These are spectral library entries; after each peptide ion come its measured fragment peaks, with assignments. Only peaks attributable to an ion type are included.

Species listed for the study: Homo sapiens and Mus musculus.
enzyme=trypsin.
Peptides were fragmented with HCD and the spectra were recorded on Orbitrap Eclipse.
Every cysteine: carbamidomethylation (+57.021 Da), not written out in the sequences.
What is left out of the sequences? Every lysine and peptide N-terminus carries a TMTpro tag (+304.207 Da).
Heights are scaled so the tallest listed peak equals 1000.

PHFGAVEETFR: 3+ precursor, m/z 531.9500
mz:120.0808 ab:670 Imm-F;
mz:143.1179 ab:38 internal AV-CO;
mz:158.0924 ab:87 y1-NH3;
mz:171.1129 ab:22 internal AV;
mz:175.1190 ab:239 y1;
mz:177.1023 ab:34 internal FG-CO;
mz:201.1235 ab:30 internal VE-CO;
mz:205.0973 ab:140 internal FG;
mz:213.0870 ab:29 internal ET-H2O;
mz:221.1286 ab:73 internal TF-CO;
mz:228.1343 ab:41 internal GAV;
mz:229.1184 ab:68 internal VE;
mz:231.0976 ab:27 internal ET;
mz:231.1129 ab:20 internal TF-H2O;
mz:241.0820 ab:34 internal EE-H2O;
mz:249.1236 ab:39 internal TF;
mz:259.0926 ab:43 internal EE;
mz:270.1668 ab:428 b2^2;
mz:276.1346 ab:69 internal FGA;
mz:305.1612 ab:105 y2-NH3;
mz:305.2147 ab:1000 intact tag;
mz:322.1876 ab:55 y2;
mz:342.1299 ab:44 internal EET-H2O;
mz:343.7012 ab:72 b3^2;
mz:357.1774 ab:22 internal GAVE;
mz:358.1610 ab:23 internal VEE;
mz:360.1404 ab:20 internal EET;
mz:372.2120 ab:256 b4^2;
mz:374.2727 ab:120 a1;
mz:402.2675 ab:78 b1;
mz:406.2089 ab:55 y3-NH3;
mz:407.7306 ab:82 b5^2;
mz:408.2323 ab:85 b5^2 M+1;
mz:423.2355 ab:143 y3;
mz:511.3316 ab:240 a2;
mz:534.2672 ab:28 y4-H2O;
mz:539.3266 ab:360 b2;
mz:552.2782 ab:153 y4;
mz:663.3104 ab:27 y5-H2O;
mz:681.3206 ab:187 y5;
mz:780.3889 ab:111 y6;
mz:851.4259 ab:78 y7;
mz:890.4296 ab:18 y8-H2O;
mz:891.4296 ab:28 y8-NH3;
mz:892.4270 ab:31 y8-NH3 M+1;
mz:908.4473 ab:301 y8;
mz:1055.5154 ab:106 y9;
mz:1192.5756 ab:17 y10
How sure: secure, 99%